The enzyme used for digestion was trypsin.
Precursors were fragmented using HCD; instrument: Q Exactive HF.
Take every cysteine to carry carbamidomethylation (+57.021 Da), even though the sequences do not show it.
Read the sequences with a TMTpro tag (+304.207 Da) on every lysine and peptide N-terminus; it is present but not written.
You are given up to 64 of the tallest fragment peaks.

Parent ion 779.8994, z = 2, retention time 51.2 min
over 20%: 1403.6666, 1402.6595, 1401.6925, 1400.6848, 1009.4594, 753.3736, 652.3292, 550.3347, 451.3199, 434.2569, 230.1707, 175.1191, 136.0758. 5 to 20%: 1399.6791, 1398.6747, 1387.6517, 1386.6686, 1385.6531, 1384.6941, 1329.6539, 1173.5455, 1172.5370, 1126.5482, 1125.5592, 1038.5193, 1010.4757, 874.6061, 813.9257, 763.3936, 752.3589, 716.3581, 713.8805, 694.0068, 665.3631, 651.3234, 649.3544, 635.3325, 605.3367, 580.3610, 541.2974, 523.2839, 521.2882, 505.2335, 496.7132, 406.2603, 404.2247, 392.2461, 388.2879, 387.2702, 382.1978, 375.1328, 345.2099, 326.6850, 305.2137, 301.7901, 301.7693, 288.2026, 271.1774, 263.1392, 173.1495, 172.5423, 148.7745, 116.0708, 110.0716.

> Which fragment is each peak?
| m/z | ion |
|---|---|
| 175.1191 | y1 |
| 288.2026 | y2 |
| 387.2702 | y3 |
| 550.3347 | y4 |
| 665.3631 | y5 |
| 1038.5193 | y8 |
| 434.2569 | b1 |
| 521.2882 | b2 |
| 635.3325 | b3 |
| 763.3936 | b4 |
| 1009.4594 | b6 |
| 1172.5370 | b7 |
| 1384.6941 | b9 |
| 271.1774 | y2-17 |
| 406.2603 | a1 |
| 375.1328 | int(QMD) |
| 136.0758 | Imm-Y |
| 305.2137 | intact tag |
| 1173.5455 | b7 M+1 |

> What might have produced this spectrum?
ESNQMDYVIR, confident, 99%

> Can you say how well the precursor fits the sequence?
The deviation from the calculated m/z of 779.8964 is +3.9 ppm.

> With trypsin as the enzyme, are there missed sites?
Missed sites: 0.

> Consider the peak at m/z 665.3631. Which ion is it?
m/z 665.3631 is labelled y5, which refers to the last 5 residues (DYVIR), charge 1+.

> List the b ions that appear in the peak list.
b1, b2, b3, b4, b6, b7 and b9.